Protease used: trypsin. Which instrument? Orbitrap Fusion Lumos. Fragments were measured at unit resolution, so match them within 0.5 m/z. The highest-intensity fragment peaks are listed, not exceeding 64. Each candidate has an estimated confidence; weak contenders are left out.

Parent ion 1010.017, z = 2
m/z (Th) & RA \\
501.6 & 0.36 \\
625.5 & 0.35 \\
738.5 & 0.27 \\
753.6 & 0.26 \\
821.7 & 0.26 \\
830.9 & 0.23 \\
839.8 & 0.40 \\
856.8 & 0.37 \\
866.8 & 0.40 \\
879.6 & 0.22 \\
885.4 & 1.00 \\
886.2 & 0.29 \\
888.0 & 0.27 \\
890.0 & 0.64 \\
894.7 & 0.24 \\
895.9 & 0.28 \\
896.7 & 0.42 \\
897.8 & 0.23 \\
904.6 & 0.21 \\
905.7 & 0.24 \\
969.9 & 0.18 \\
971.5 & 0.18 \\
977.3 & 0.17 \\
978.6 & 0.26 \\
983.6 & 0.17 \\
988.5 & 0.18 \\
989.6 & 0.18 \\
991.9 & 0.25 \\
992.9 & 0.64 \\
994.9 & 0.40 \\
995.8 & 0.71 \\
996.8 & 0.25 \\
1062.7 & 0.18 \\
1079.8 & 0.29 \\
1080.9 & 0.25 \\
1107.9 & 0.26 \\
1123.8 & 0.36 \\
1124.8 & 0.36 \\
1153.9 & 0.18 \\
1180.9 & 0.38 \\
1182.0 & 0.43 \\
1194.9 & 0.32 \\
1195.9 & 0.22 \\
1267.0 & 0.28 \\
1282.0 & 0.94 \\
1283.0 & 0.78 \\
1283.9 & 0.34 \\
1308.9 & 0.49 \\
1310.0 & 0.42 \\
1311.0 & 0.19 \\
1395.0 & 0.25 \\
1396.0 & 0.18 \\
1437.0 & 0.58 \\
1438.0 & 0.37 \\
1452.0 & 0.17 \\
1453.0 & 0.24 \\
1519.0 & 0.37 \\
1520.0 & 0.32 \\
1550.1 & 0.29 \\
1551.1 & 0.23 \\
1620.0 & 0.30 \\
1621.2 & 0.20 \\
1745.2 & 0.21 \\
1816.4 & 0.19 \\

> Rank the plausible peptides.
SYGPYGITTGQFFVTPVGK
ID confidence: 99%
Alternative assignments: none in contention

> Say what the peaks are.
501.6 -> y(5); 625.5 -> b(6); 738.5 -> b(7); 821.7 -> b(8)-H2O; 839.8 -> b(8); 856.8 -> y(16) 2+; 885.4 -> y(17) 2+; 894.7 -> y(8); 1079.8 -> y(10); 1080.9 -> y(10) isotope; 1107.9 -> b(11)-H2O; 1180.9 -> y(11); 1282.0 -> y(12); 1283.0 -> y(12) isotope; 1395.0 -> y(13); 1396.0 -> y(13) isotope; 1452.0 -> y(14); 1519.0 -> b(14); 1520.0 -> b(14) isotope; 1620.0 -> b(15); 1621.2 -> b(15) isotope

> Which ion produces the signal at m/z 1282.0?
The signal at m/z 1282.0 corresponds to y(12), namely the last 12 residues (TTGQFFVTPVGK), charge 1+.

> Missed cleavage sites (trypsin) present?
Zero.

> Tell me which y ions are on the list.
y5, y8, y10, y11, y12, y13, y14, y16 and y17.

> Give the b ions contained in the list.
b6, b7, b8, b14 and b15.